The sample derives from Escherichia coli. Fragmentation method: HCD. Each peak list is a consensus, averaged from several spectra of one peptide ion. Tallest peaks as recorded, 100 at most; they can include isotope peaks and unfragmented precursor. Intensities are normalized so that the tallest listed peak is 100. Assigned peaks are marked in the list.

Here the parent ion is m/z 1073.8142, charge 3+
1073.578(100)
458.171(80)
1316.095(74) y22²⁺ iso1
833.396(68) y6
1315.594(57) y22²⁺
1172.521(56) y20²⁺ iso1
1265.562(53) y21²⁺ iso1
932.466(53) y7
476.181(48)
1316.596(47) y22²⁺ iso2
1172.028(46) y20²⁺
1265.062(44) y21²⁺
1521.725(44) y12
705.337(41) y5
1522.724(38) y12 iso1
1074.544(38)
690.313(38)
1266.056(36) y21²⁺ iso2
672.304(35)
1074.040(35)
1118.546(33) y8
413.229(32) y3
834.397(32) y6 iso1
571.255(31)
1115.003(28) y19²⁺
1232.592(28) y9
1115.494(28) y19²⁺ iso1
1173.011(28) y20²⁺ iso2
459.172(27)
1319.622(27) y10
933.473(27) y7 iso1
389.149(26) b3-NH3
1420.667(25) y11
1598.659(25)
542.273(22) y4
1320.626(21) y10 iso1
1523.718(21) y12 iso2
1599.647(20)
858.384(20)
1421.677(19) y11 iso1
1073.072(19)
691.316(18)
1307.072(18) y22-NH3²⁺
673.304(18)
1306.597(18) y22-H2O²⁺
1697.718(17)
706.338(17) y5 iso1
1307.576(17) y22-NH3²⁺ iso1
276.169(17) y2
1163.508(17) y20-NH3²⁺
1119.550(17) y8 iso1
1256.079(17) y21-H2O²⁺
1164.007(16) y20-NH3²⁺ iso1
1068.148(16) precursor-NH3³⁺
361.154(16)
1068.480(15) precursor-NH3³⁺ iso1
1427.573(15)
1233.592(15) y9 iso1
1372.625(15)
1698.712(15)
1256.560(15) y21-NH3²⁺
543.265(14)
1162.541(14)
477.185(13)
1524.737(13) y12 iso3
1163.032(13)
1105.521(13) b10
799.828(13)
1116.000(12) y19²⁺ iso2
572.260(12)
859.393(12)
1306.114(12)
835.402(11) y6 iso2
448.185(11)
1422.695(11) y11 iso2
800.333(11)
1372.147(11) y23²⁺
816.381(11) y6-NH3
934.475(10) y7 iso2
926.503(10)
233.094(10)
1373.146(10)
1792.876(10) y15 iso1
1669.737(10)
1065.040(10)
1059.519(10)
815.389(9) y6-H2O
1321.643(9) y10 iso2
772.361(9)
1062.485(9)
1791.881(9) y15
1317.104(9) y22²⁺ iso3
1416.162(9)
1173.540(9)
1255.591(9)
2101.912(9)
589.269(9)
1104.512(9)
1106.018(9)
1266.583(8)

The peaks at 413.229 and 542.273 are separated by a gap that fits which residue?
With a residue mass of 129.043, glutamate (E) matches the gap of 129.044.

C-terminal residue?
The residue is arginine (R).

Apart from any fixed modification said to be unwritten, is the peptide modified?
Yes (a sodium ion in place of a proton on D12).

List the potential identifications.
{"QNYALTWNGGWDNGVTTSNWVQYEHTR with a sodium ion in place of a proton (+21.982 Da) (unlocalised)": "99%"}